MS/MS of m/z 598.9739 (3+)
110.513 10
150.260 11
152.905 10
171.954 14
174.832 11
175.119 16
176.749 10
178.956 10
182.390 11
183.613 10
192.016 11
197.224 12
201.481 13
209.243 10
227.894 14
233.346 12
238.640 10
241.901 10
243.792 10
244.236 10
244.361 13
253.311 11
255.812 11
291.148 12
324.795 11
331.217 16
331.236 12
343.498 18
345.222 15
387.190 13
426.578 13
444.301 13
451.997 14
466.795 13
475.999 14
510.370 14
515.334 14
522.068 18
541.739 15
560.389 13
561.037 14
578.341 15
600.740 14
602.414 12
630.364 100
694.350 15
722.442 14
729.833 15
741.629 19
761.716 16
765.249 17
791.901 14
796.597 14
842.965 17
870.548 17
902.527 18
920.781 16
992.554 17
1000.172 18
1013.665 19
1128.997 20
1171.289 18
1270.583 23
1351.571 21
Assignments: 175.119 -> y1 | 345.222 -> y3 | 694.350 -> y6 | 331.217 -> b1 | 444.301 -> b2 | 515.334 -> b3 | 630.364 -> b4
Matches: {"(tmt)-TIADLENDFSDGLR": "99%"}
Modified residues: a TMT 6/10/11-plex tag on the N-terminus
Molecular formula: C74[13C]4H124N19[15N]O28
Monoisotopic mass: 1793.8998 Da
Explained intensity: 19%
Precursor neutral mass: 1793.900 Da

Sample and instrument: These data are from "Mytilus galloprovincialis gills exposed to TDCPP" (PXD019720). Sample source (organism): Mytilus galloprovincialis. Sample conditions: run type: fraction series; material: gills; mixed conditions: control, solvent control (acetone) and TDCPP 10 µg/L at 7 and 28 days; extract: high pH reversed-phase peptide fraction; fraction: fraction 3. Enzyme: trypsin. Analysis was carried out on LTQ Orbitrap Elite.